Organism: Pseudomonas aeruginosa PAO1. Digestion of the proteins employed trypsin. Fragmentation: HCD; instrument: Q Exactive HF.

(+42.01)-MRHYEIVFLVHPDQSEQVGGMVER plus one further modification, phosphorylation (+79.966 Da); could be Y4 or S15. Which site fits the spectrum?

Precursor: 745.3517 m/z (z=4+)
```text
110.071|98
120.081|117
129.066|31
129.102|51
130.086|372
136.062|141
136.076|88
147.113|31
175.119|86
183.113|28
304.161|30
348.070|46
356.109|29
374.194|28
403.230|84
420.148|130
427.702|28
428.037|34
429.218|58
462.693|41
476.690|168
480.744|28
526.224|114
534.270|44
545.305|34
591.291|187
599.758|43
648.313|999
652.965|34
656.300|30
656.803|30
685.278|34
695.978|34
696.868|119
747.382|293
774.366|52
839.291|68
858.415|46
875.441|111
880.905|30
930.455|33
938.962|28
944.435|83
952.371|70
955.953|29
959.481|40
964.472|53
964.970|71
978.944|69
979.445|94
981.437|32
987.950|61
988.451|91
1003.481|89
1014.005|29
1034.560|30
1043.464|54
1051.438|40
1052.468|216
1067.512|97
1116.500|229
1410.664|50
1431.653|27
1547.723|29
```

Y4 fits b5^2+ at 420.148, b6^2+ at 476.690 and b7^2+ at 526.224; the alternative, S15, fails to. Modified at Y4: (+42.01)-MRHY(+79.97)EIVFLVHPDQSEQVGGMVER.

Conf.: 0.99
Labelled peaks:
- y6, 648.313
- y7, 747.382
- b17^2+, 1116.500
- b16^2+, 1052.468
- y5, 591.291
- b6^2+, 476.690
- b5^2+, 420.148
- immonium F, 120.081
- b7^2+, 526.224
- y8, 875.441
- immonium H, 110.071
- b15-NH3^2+, 979.445
- b15^2+ isotope, 988.451
- immonium Y, 136.076
- y1, 175.119
- y3, 403.230
- b14^2+, 944.435
- y17^2+ isotope, 964.970
- b6, 952.371
- b15-H2O^2+, 978.944
- b5, 839.291
- b15^2+, 987.950
- y8-H2O^2+, 429.218
- b16-H2O^2+, 1043.464
- y17^2+, 964.472
- b11^2+, 774.366
- b10, 1410.664
- y8-NH3, 858.415
- y4, 534.270
- b8^2+, 599.758
- b7, 1051.438
- int(PDQSEQ), 685.278
- b9^2+ isotope, 656.803
- y2, 304.161
- b9^2+, 656.300
- y18^2+, 1014.005
- y17-NH3^2+, 955.953
- b11, 1547.723
- y7^2+, 374.194
- y13, 1431.653